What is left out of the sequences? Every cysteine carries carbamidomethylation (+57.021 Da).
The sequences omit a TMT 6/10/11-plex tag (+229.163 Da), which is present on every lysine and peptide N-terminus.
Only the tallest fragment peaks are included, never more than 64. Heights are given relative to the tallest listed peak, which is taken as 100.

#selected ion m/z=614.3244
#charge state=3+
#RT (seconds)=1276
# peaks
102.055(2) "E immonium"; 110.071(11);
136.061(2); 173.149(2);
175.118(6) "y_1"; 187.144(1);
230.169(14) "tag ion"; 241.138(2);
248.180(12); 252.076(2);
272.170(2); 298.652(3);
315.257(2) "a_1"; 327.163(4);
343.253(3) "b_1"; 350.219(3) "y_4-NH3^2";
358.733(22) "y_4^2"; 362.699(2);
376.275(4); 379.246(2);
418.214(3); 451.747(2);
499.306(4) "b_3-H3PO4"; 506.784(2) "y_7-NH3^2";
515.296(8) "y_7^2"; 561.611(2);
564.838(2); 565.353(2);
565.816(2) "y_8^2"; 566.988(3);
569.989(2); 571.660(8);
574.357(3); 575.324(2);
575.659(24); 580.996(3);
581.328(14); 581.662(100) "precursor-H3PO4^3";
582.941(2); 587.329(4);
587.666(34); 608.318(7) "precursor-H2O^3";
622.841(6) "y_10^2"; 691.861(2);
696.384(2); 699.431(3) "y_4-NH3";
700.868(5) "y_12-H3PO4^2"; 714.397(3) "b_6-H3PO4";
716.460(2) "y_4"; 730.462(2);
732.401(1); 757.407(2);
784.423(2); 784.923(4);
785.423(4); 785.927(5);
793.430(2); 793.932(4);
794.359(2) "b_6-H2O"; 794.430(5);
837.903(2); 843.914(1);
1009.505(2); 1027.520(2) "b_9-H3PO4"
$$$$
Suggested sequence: LSS[+79.9663]GGTPSEPSKR 0.55 or LS[+79.9663]SGGTPSEPSKR 0.40

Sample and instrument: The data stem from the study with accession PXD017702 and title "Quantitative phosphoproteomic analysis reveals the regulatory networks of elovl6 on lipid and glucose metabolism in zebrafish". Sample source (organism): Danio rerio. Conditions of this sample: material: liver; extract: IMAC phosphopeptide enrichment; tmt mix: wild type and elovl6 knockout livers. Digestion: trypsin. Acquisition: HCD on Q Exactive Plus.